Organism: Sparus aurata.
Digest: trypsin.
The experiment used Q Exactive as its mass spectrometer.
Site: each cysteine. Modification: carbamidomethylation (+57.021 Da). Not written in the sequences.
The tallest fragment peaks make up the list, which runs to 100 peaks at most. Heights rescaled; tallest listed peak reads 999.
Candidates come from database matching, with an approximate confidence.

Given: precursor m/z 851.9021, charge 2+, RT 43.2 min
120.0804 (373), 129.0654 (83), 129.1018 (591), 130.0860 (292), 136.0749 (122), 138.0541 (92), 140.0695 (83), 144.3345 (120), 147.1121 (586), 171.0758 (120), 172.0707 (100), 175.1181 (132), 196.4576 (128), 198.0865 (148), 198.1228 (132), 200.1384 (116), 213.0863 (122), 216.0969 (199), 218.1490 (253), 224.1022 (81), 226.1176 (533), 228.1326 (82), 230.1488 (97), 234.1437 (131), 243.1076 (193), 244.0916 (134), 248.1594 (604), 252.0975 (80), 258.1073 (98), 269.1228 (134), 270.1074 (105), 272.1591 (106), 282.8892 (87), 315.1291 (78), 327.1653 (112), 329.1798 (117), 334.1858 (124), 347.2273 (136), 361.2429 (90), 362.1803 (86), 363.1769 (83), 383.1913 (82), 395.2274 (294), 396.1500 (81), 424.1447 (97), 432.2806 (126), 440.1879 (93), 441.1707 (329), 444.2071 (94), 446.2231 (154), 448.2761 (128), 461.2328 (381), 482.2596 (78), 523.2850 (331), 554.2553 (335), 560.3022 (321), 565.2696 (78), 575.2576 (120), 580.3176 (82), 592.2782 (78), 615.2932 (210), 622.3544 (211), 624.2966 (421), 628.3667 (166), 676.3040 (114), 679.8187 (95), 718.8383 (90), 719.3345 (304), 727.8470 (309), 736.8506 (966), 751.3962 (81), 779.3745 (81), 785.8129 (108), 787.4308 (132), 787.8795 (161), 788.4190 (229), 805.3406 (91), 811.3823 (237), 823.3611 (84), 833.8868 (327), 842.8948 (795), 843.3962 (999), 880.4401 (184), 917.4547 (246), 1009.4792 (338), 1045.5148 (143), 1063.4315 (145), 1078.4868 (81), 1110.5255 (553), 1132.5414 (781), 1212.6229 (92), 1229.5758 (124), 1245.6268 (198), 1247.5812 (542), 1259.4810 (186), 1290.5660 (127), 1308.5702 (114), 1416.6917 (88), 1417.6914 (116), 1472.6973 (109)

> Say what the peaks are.
147.1121 -> y1 +K; 248.1594 -> y2 +T; 395.2274 -> y3 +F; 523.2850 -> y5 +GA; 622.3544 -> y6 +V; 751.3962 -> y7 +E; 880.4401 -> y8 +E; 1009.4792 -> y9 +E; 1110.5255 -> y10 +T; 1247.5812 -> y11 +H; 624.2966 -> y11^2; 1472.6973 -> y13 +PQ; 736.8506 -> y13^2; 823.3611 -> b7; 1308.5702 -> b12; 129.1018 -> y1-18; 130.0860 -> y1-17; 230.1488 -> y2-18; 1229.5758 -> y11-18; 615.2932 -> y11-18^2; 679.8187 -> y12-17^2; 727.8470 -> y13-18^2; 213.0863 -> b2-18; 575.2576 -> b5-18; 676.3040 -> b6-18; 805.3406 -> b7-18; 1063.4315 -> b9-18; 1290.5660 -> b12-18; 842.8948 -> precursor-18^2; 129.0654 -> internal GA; 198.1228 -> internal PQ-28; 226.1176 -> internal PQ; 228.1326 -> internal VGA; 327.1653 -> internal TPQ; 363.1769 -> internal PQH; 120.0804 -> imm(F); 843.3962 -> precursor-18^2+i

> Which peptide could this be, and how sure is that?
ETPQHTEEEVGAFTK, 99%